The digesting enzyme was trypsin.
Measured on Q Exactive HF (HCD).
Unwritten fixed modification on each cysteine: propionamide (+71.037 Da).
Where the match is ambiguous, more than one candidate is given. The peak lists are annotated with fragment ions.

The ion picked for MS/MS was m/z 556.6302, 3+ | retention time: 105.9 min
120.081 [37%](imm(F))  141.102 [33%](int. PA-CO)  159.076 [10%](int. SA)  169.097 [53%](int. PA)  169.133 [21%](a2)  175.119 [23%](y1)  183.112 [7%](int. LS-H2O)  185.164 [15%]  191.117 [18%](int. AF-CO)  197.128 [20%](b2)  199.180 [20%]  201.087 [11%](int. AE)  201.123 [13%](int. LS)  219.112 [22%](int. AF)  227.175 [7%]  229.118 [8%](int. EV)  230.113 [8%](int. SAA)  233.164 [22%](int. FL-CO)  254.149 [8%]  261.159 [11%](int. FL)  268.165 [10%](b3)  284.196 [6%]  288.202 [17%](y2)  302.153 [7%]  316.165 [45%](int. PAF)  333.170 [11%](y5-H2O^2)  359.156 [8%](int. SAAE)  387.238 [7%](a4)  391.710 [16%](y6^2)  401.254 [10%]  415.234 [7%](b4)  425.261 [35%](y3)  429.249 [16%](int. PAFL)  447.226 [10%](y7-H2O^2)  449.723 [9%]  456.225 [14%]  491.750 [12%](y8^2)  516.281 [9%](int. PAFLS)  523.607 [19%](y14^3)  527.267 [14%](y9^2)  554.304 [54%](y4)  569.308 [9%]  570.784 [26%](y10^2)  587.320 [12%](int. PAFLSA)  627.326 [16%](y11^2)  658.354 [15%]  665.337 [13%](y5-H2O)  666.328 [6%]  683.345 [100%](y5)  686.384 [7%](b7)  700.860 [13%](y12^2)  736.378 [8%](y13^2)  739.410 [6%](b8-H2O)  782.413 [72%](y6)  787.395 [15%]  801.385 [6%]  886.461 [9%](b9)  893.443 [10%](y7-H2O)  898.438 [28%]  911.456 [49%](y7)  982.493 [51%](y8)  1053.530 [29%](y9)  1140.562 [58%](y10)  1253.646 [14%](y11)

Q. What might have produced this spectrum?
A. VPAFLSAAEVEEHLR (99%)